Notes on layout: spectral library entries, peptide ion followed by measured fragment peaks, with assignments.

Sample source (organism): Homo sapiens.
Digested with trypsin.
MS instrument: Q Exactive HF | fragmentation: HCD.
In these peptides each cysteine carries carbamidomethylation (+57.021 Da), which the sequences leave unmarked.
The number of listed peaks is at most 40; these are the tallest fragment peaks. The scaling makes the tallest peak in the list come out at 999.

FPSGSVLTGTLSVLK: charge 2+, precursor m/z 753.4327
110.072 260
120.081 999 imm F
129.102 786 y1-H2O
136.075 489
147.113 400 y1
159.091 248
169.097 369
169.133 503
173.128 241
175.119 321
197.128 495
201.123 271
212.102 225
217.133 210 a2
245.128 209 b2
260.197 259 y2
325.187 678
408.224 544
426.233 886
473.243 395
521.310 220
544.283 356
604.341 210
622.354 633
679.897 214 y14 2+
717.440 206
727.347 220
742.363 317
815.387 378
816.401 350
818.498 333 y8
842.378 309
931.590 448 y9
939.522 234
955.454 218
1008.476 334
1107.542 331
1111.469 222
1174.695 211 y12
1261.725 330 y13
ID confidence: near certain

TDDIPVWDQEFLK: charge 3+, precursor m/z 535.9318
115.087 166
120.081 900 imm F
129.102 999 y1-H2O
130.065 201
130.086 217 y1-NH3
132.081 127
136.075 380
147.112 359 y1
159.091 717 imm W
169.134 180
173.128 898
175.119 182
183.150 131
199.144 122
200.139 419
201.123 353
204.134 183 y3 2+
217.081 128 b2
220.119 264
220.141 135
229.117 136
232.112 368
281.051 214
299.061 629
332.109 354 b3
355.269 120
415.037 319
417.197 172
429.165 120
514.302 185
546.321 120
569.314 125
694.813 125
697.359 158
779.397 135 y6
810.443 209
842.431 268
917.390 147
965.477 250 y7
1032.422 144
ID confidence: near certain